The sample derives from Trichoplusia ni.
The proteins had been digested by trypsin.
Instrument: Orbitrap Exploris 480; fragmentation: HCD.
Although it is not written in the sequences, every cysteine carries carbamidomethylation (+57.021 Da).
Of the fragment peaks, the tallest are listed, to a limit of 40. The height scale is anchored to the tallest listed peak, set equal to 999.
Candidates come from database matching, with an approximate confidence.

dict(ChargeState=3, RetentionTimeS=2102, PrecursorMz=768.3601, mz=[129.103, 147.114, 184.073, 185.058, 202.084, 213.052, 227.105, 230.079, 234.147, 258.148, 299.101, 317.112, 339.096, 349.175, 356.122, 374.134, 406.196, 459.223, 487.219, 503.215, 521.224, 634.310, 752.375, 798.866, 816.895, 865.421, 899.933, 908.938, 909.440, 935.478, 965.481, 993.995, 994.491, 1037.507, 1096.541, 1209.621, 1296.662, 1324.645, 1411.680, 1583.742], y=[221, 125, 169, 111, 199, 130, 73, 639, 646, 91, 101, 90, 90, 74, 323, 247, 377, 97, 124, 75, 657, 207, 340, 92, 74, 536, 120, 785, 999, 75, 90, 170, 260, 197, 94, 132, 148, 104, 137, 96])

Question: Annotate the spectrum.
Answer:
y1: 147.114
y2: 234.147
y3: 349.175
y4: 406.196
y5: 521.224
y6: 634.310
y9: 935.478
y14++: 752.375
y15++: 816.895
y16++: 865.421
y17++: 908.938
y18++: 965.481
y19++: 993.995
y20++: 1037.507
b2: 230.079
b3: 317.112
b4: 374.134
b5: 487.219
y1-H2O: 129.103
y5-H2O: 503.215
y17-H2O++: 899.933
b2-NH3: 213.052
b3-H2O: 299.101
b4-H2O: 356.122
a2: 202.084
a5: 459.223
int PE: 227.105
int SGI: 258.148
y17++ isotope: 909.440
y19++ isotope: 994.491

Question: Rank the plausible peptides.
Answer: NDSGISPEPAREDTSLLN(+0.98)GDSK
Confidence: firm, 99%
Runners-up: -

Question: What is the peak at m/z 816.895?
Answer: The m/z 816.895 peak is y15++, meaning the last 15 residues (EPAREDTSLLNGDSK), charge 2+.

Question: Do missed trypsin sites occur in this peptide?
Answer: Number missed: 1, directly after R11.

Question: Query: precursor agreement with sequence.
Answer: We calculate m/z 768.3593, so the error is +1.0 ppm.

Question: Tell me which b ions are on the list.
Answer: b2, b3, b4 and b5.